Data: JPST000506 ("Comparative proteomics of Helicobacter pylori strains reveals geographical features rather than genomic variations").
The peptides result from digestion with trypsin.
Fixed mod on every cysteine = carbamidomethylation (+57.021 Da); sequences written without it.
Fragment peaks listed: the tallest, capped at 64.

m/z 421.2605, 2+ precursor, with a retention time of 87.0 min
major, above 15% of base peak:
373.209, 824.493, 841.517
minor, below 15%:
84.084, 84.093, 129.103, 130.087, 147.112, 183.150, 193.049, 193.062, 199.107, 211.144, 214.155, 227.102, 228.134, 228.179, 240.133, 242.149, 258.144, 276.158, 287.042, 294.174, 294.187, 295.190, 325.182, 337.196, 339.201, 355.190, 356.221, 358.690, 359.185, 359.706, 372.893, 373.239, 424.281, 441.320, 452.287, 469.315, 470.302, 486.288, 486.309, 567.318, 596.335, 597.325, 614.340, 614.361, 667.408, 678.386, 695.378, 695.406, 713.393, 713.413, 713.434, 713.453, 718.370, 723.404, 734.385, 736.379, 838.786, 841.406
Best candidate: KVQIPEK, 0.99
Chemical formula: C38H68N10O11
Theoretical neutral mass: 840.5069 Da
Precursor mass error: -0.5 ppm
Matched intensity: 65%
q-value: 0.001
Source protein: Putative peptidyl-prolyl cis-trans isomerase HP_0175 (HP_0175, P56112)
Order not fixed by the main ion series: none
Interpreted peaks: 129.10 y1-18; 130.09 y1-17; 147.11 y1; 211.14 b2-17; 258.14 y2-18; 276.16 y2; 339.20 b3-17; 373.21 y3; 441.32 a4; 452.29 b4-17; 469.32 b4; 486.29 y4; 596.34 y5-18; 597.33 y5-17; 614.36 y5; 678.39 b6-17; 695.41 b6; 713.41 y6; 841.52 parent